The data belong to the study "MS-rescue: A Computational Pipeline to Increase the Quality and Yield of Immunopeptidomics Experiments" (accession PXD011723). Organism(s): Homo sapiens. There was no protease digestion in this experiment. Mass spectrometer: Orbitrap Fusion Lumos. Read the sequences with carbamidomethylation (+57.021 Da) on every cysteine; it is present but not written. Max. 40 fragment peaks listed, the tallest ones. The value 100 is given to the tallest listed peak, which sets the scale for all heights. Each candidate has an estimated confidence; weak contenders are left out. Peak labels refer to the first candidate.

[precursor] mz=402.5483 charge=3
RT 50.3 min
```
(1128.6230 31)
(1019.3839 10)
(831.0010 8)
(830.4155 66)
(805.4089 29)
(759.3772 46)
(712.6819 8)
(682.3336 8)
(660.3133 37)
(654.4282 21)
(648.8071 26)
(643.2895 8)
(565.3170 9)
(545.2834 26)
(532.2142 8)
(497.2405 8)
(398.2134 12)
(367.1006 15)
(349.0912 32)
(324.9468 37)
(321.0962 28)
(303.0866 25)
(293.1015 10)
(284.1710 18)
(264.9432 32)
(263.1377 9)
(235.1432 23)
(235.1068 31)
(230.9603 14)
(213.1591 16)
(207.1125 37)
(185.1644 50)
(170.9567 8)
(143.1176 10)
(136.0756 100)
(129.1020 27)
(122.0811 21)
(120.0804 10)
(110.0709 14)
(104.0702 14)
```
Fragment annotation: 136.0756 immonium Y; 830.4155 y7; 185.1644 a2; 759.3772 y6; 660.3133 y5; 207.1125 int YA-CO; 235.1068 int YA; 129.1020 y1-H2O; 545.2834 y4; 235.1432 int VY-CO; 284.1710 y2; 213.1591 b2; 110.0709 immonium H; 398.2134 y3; 120.0804 immonium F; 263.1377 int VY; 497.2405 y8(2+); 643.2895 y5-NH3
Matches:
1. IVYAVDFNHK (0.99)
Mods: none
Molecular formula: C57H84N14O15
Mass error: -0.8 ppm
Matched intensity: 57%
Cleavages seen: 7 of 9
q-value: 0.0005
Protein's organism: Homo sapiens
Neutral mass: 1204.623 Da
Order not fixed by the main ion series: I1-V2, H9-K10